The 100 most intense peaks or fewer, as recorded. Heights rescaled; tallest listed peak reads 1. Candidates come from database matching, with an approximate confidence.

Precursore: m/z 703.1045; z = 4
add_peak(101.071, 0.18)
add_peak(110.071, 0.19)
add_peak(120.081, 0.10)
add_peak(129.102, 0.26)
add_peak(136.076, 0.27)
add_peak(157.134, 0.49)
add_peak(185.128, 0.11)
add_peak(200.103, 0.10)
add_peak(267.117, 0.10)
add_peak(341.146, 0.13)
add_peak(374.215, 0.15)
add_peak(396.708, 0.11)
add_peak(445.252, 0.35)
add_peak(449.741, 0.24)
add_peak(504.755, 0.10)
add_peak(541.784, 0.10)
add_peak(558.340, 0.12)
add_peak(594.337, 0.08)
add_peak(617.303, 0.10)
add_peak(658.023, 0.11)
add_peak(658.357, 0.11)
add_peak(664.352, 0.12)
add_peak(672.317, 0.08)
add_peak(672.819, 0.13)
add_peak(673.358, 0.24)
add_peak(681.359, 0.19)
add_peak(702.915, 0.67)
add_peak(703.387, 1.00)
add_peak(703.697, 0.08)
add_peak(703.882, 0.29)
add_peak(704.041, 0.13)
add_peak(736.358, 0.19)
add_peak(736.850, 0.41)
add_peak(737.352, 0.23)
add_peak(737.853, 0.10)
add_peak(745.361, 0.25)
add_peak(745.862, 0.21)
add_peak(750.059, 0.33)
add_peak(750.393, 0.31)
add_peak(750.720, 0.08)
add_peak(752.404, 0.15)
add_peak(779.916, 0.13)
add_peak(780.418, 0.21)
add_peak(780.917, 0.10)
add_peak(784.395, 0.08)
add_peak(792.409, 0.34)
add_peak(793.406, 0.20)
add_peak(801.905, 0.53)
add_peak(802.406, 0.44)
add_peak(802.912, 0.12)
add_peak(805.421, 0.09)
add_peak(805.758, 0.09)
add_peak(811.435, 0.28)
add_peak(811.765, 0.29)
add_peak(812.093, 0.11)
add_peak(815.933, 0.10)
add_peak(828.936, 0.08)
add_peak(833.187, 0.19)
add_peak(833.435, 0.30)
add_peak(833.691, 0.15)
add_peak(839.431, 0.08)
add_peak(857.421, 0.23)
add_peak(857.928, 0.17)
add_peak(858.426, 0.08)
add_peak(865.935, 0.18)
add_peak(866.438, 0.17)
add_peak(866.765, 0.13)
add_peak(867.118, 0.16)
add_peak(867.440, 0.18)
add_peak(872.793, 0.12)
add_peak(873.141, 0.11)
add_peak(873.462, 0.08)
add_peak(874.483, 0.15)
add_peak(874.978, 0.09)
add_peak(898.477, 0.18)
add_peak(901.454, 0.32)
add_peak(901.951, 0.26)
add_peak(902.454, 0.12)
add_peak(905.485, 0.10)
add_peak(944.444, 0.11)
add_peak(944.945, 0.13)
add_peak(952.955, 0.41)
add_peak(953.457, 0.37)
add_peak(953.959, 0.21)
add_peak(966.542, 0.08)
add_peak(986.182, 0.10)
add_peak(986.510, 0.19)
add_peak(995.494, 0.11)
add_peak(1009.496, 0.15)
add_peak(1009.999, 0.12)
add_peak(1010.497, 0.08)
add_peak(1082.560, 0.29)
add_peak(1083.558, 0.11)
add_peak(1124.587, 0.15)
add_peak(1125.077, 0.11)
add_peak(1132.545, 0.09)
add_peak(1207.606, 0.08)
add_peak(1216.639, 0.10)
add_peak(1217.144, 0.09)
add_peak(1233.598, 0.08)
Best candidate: YMKGLAQLCAQIQQTHQDASGSFRK (0.99)
Mods: none | Chemical formula: C120H193N37O37S2 | Calculated mass: 2808.3800 Da | Mass error: +3.2 ppm | Explained intensity: 52% | Bonds covered: 14 of 24 | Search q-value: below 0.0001 | Species: Akkermansia muciniphila | Observed mass: 2808.389 Da | Residues whose order the peaks leave open: Y1-A6, G21-K25
Labelled peaks: 801.905 (y14(2+)) | 157.134 (int(LA-CO)) | 802.406 (y14(2+) M+1) | 952.955 (y17(2+)) | 736.850 (y13-NH3(2+)) | 953.457 (y17(2+) M+1) | 792.409 (b7) | 901.454 (y16(2+)) | 136.076 (imm Y) | 129.102 (y1-H2O) | 901.951 (y16(2+) M+1) | 745.361 (y13(2+)) | 857.421 (y15-NH3(2+)) | 737.352 (y13-NH3(2+) M+1) | 745.862 (y13(2+) M+1) | 953.959 (y17(2+) M+2) | 793.406 (b7 M+1) | 110.071 (imm H) | 681.359 (y6) | 736.358 (y13-H2O(2+)) | 101.071 (imm Q) | 865.935 (y15(2+)) | 867.440 (y8) | 857.928 (y15-NH3(2+) M+1) | 866.438 (y15(2+) M+1) | 1009.496 (y18(2+)) | 752.404 (y7) | 672.819 (y12-NH3(2+)) | 944.945 (y17-NH3(2+) M+1) | 902.454 (y16(2+) M+2) | 1009.999 (y18(2+) M+1) | 802.912 (y14(2+) M+2) | 664.352 (b6) | 396.708 (b7(2+)) | 944.444 (y17-NH3(2+)) | 185.128 (int(LA)) | 995.494 (y9) | 120.081 (imm F) | 200.103 (int(AQ)) | 267.117 (a2) | 617.303 (y11(2+)) | 905.485 (b8) | 737.853 (y13-NH3(2+) M+2) | 504.755 (b9(2+)) | 1132.545 (y10) | 1010.497 (y18(2+) M+2) | 594.337 (y5) | 858.426 (y15-NH3(2+) M+2) | 1207.606 (b11) | 1233.598 (y11) | 839.431 (b15(2+))

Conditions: The sample was prepared from Akkermansia muciniphila ATCC BAA-835. Sample conditions: strain: MucT (ATCC BAA-835); material: cells; medium: basal medium; treatment: vehicle control; time: 12 h. enzyme=trypsin. How were the spectra acquired? On Orbitrap Exploris 480, using HCD.